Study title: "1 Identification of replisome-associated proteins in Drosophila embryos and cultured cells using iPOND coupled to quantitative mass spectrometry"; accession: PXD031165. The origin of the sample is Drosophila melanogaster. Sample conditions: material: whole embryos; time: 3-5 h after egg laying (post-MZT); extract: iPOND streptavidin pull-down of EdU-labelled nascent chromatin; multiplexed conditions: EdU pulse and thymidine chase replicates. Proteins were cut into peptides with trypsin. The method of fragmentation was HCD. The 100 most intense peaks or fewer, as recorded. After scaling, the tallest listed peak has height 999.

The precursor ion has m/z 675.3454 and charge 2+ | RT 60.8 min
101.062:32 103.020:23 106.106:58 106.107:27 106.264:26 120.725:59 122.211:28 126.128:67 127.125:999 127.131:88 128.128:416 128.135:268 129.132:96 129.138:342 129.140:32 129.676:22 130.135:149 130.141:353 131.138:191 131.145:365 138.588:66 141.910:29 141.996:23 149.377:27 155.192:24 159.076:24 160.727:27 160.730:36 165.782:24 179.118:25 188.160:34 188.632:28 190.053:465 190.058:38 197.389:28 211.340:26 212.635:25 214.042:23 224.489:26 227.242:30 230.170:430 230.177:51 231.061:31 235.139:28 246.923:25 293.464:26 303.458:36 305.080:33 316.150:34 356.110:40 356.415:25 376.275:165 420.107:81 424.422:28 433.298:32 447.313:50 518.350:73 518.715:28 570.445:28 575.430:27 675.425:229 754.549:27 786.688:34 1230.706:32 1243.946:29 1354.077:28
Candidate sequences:
1. [Acetyl]-M[Oxidation]DDIALDAAK[TMT6plex] [0.99]
Mods: acetylation on the N-terminus, oxidation on M1 and a TMT 6/10/11-plex tag on K10 | Chemical formula: C54[13C]4H97N12[15N]O21S | Calculated monoisotopic mass: 1348.6747 Da | Mass error: +1.1 ppm | Share of listed intensity explained: 74% | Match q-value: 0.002 | Neutral mass: 1348.676 Da
Peak annotations:
m/z 376.275: y1 +K[TMT6plex]
m/z 447.313: y2 +A
m/z 518.350: y3 +A
m/z 190.053: b1 +[Acetyl]-M[Oxidation]
m/z 305.080: b2 +D
m/z 420.107: b3 +D
m/z 356.110: b3-CH4SO
m/z 230.170: whole tag
m/z 126.128: reporter
m/z 127.125: reporter
m/z 127.131: reporter
m/z 128.128: reporter
m/z 128.135: reporter
m/z 129.132: reporter
m/z 129.138: reporter
m/z 129.140: reporter
m/z 130.135: reporter
m/z 130.141: reporter
m/z 131.138: reporter
m/z 131.145: reporter